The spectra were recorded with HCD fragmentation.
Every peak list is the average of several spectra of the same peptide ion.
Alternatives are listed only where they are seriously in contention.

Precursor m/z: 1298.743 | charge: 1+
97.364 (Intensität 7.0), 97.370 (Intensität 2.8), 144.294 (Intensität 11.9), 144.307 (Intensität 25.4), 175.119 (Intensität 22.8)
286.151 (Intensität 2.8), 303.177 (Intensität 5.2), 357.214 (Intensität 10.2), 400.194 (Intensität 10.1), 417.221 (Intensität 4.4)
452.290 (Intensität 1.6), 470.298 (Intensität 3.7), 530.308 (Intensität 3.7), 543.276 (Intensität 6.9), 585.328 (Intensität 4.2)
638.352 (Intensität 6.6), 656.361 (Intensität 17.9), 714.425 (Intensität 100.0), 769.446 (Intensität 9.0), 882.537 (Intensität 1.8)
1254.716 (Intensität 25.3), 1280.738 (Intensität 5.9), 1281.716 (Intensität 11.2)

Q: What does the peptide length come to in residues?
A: A total of 12 residues.

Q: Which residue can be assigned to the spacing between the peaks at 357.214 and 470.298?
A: The spacing of 113.084 matches leucine or isoleucine (L/I), whose residue mass is 113.084.

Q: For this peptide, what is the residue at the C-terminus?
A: The residue is arginine (R).

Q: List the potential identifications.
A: TALAIDAIINQR [secure]

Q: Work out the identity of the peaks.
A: {"y6": 714.425, "y1": 175.119, "b7": 656.361, "parent-NH3": 1281.716, "b4": 357.214, "b8": 769.446, "b7-H2O": 638.352, "parent-H2O": 1280.738, "y2": 303.177, "y3": 417.221, "b6": 585.328, "y4": 530.308, "b5": 470.298, "b9": 882.537}

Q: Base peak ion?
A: You are looking at y6 at m/z 714.425, which corresponds to the last 6 residues (AIINQR), charge 1+.

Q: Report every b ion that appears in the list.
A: b4, b5, b6, b7, b8 and b9.

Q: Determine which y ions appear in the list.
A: y1, y2, y3, y4 and y6.

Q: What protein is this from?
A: ATP synthase subunit alpha (atpA, P0ABB0), residues 176 to 187.